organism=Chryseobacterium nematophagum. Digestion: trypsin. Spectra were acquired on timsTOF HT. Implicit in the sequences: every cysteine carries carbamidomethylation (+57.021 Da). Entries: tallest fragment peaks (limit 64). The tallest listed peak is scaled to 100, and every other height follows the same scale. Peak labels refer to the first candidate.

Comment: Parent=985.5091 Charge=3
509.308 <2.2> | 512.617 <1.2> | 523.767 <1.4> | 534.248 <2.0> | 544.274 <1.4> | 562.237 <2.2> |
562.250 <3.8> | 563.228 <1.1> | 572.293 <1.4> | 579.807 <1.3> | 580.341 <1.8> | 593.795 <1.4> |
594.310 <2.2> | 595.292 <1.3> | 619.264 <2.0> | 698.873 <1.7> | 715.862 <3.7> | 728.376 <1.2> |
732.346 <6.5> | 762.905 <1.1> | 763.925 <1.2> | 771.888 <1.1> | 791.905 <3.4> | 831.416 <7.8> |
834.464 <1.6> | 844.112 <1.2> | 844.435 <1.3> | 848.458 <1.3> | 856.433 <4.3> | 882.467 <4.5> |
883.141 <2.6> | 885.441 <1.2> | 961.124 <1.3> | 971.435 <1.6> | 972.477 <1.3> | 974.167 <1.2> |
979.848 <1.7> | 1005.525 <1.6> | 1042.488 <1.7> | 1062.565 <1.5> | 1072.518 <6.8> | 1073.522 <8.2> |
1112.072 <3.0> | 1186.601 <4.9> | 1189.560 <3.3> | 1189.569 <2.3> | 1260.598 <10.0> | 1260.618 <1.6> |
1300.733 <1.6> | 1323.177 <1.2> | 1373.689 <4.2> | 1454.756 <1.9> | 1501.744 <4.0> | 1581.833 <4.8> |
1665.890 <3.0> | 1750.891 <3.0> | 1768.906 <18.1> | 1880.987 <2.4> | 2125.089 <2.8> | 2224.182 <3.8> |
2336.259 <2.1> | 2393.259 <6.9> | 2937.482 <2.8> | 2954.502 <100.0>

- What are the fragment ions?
  728.376: y5, 856.433: y6 +Q, 1042.488: y8 +AD, 1189.560: y9 +F, 595.292: y9^2, 1260.598: y10 +A, 1373.689: y11 +I, 715.862: y12^2 +G, 1501.744: y13 +A, 1768.906: y16 +PLG, 1005.525: y18^2 +QI, 1062.565: y20^2 +GG, 1112.072: y21^2 +V, 2336.259: y22 +I, 2393.259: y23 +G, 562.237: b5, 619.264: b6 +G, 732.346: b7 +I, 831.416: b8 +V, 1073.522: b11 +GGQ, 1186.601: b12 +I, 593.795: b12^2, 698.873: b14^2 +PL, 762.905: b16^2 +GA, 1581.833: b17 +G, 1750.891: y16-H2O, 1260.618: b25-NH3^2, 534.248: a5, 2954.502: prec, 509.308: int PLGAGI

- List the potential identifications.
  {"FYGGHGIVGGQIPLGAGIAFADQYFDRK": "99%"}

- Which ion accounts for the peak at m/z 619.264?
  m/z 619.264 is identified as b6, representing the first 6 residues (FYGGHG), charge 1+.

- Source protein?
  Pyruvate dehydrogenase E1 component subunit alpha (pdhA, A0A3M7LD74), residues 111 to 138.

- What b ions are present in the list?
  b5, b6, b7, b8, b11, b12, b14, b16 and b17.

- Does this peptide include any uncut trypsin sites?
  Yes: after R27 (1 in all).